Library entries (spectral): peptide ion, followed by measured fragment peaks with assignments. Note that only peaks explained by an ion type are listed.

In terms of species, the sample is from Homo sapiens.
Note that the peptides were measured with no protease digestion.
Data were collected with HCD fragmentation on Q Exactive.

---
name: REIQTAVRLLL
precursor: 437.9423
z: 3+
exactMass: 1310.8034
peakList:
  101.0714: 23  # immonium Q
  102.0555: 9  # immonium E
  132.1021: 91  # y1+
  245.1864: 6  # y2+
  264.1495: 10  # b4++
  286.1510: 24  # b2+
  305.6692: 15  # b5-H2O++
  314.6742: 7  # b5++
  371.2411: 18  # a3+
  399.2350: 57  # b3+
  468.7711: 10  # b8-H2O++
  469.2679: 12  # b8-NH3++
  477.7773: 32  # b8++
  499.3007: 7  # a4+
  514.3724: 25  # y4+
  525.3162: 16  # b9-H2O++
  527.2941: 40  # b4+
  534.3218: 29  # b9++
  581.8590: 19  # b10-H2O++
  582.3522: 16  # b10-NH3++
  590.8624: 30  # b10++
  600.3486: 5  # a5+
  610.3317: 21  # b5-H2O+
  613.4398: 100  # y5+
  628.3411: 21  # b5+
  684.4757: 50  # y6+
  699.3837: 7  # b6+
  785.5230: 48  # y7+
Confidence: 99%

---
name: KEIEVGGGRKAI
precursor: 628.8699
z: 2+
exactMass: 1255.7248
peakList:
  102.0556: 8  # immonium E
  112.0871: 6  # immonium R-NH3
  132.1018: 10  # y1+
  240.1348: 60  # b2-H2O+
  241.1172: 5  # b2-NH3+
  258.1448: 20  # b2+
  353.2196: 10  # b3-H2O+
  371.2309: 32  # b3+
  527.8066: 6  # b10++
  554.3198: 6  # b11-H2O++
  563.3242: 16  # b11++
  564.8225: 25  # y11++
  599.3386: 27  # b5+
  601.3831: 7  # y6+
  658.4001: 100  # y7+
  757.4657: 60  # y8+
  886.5115: 60  # y9+
  926.5049: 6  # b9+
  999.5975: 65  # y10+
  1128.6493: 43  # y11+
Confidence: 99%

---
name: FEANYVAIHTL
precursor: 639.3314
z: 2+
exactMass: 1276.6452
peakList:
  102.0554: 14  # immonium E
  110.0716: 31  # immonium H
  120.0810: 100  # immonium F
  132.1020: 61  # y1+
  136.0757: 25  # immonium Y
  173.0921: 18  # EA-CO internal
  186.0892: 11  # AN internal
  201.0872: 11  # EA internal
  215.1397: 14  # y2-H2O+
  233.1493: 11  # y2+
  239.1142: 9  # HT internal
  249.1236: 72  # a2+
  251.1505: 6  # IH internal
  277.1183: 67  # b2+
  322.1881: 6  # AIH internal
  348.1555: 12  # b3+
  349.1508: 7  # ANY internal
  352.1978: 17  # y3-H2O+
  370.2084: 37  # y3+
  423.2363: 5  # AIHT internal
  448.2213: 5  # ANYV internal
  465.2872: 5  # y4-H2O+
  483.2935: 8  # y4+
  536.3192: 8  # y5-H2O+
  554.3305: 29  # y5+
  625.2562: 6  # b5+
  653.3995: 21  # y6+
  816.4664: 11  # y7+
  930.5066: 11  # y8+
  983.5378: 7  # y9-H2O+
  1001.5418: 28  # y9+
Confidence: 99%

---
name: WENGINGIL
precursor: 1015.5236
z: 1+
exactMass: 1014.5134
peakList:
  86.0971: 99  # immonium L/I
  132.1019: 14  # y1+
  159.0916: 65  # immonium W
  285.1559: 100  # NGI internal
  316.1287: 46  # b2+
  342.1773: 13  # GING internal
  414.1983: 18  # ENGI internal
  430.1713: 30  # b3+
  470.1680: 14  # b4-NH3+
  487.1930: 59  # b4+
  572.2831: 88  # a5+
  582.2633: 26  # b5-H2O+
  583.2534: 44  # b5-NH3+
  600.2775: 64  # b5+
  697.2914: 48  # b6-NH3+
  700.4048: 21  # y7+
  714.3190: 22  # b6+
  754.3121: 71  # b7-NH3+
  771.3407: 35  # b7+
  856.4328: 24  # a8+
  866.4129: 18  # b8-H2O+
  867.3963: 46  # b8-NH3+
  884.4260: 40  # b8+
  997.5121: 22  # precursor-H2O+
  998.4973: 23  # precursor-NH3+
Confidence: 99%